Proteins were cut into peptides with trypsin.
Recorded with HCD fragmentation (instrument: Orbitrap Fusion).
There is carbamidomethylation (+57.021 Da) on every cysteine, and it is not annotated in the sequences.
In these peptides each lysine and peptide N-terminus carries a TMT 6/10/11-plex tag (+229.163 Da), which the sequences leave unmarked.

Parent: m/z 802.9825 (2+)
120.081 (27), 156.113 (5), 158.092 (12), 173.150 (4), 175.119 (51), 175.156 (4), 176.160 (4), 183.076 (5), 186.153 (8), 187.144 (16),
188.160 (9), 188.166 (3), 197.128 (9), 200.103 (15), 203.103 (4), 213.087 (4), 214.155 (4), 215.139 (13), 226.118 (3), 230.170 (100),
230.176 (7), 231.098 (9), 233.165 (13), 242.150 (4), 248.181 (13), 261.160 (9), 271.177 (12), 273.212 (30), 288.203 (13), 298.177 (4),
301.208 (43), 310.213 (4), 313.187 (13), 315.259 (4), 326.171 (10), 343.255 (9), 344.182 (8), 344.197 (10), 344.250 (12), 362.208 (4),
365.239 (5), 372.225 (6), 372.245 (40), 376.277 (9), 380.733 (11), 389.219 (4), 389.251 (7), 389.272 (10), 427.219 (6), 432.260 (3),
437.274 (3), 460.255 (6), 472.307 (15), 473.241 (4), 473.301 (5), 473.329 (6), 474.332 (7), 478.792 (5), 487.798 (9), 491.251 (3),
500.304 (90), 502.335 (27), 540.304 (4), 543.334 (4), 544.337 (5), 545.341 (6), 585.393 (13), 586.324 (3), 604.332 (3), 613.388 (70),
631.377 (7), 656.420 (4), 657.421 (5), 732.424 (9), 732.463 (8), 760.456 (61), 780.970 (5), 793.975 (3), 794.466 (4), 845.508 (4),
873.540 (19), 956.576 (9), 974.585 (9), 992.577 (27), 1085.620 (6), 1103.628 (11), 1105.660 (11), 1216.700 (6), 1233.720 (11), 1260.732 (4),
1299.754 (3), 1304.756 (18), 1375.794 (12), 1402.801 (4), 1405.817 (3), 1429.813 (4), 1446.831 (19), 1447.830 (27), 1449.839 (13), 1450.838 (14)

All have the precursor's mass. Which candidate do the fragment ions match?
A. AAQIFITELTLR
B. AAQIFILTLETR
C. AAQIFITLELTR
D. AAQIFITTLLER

The answer is A, AAQIFITELTLR. Matched b and y ion counts: 19 for A, 13 for B, 17 for C and 15 for D.

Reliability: confident, 99%
Annotated peaks:
mz,ion
120.081,immonium F
158.092,y1-NH3
175.119,y1
187.144,int IT-CO
197.128,int IT-H2O
200.103,int AQ
203.103,int TE-CO
213.087,int TE-H2O
214.155,int QI-CO
215.139,int IT
230.170,intact tag
231.098,int TE
233.165,int IF-CO
242.150,int QI
261.160,int IF
271.177,y2-NH3
273.212,a1
288.203,y2
301.208,b1
313.187,int AQI
326.171,int ITE-H2O
344.182,int ITE
344.197,int FIT-H2O
344.250,a2
362.208,int FIT
372.225,y3-NH3
372.245,b2
389.219,int QIF
389.251,y3
460.255,int AQIF
472.307,a3
491.251,int FITE
500.304,b3
502.335,y4
585.393,a4
613.388,b4
631.377,y5
732.424,y6
732.463,a5
760.456,b5
793.975,p-H2O 2+
794.466,p-NH3 2+
845.508,y7
873.540,b6
956.576,b7-H2O
974.585,b7
992.577,y8
1085.620,b8-H2O
1103.628,b8
1105.660,y9
1233.720,y10
1299.754,b10-H2O
1304.756,y11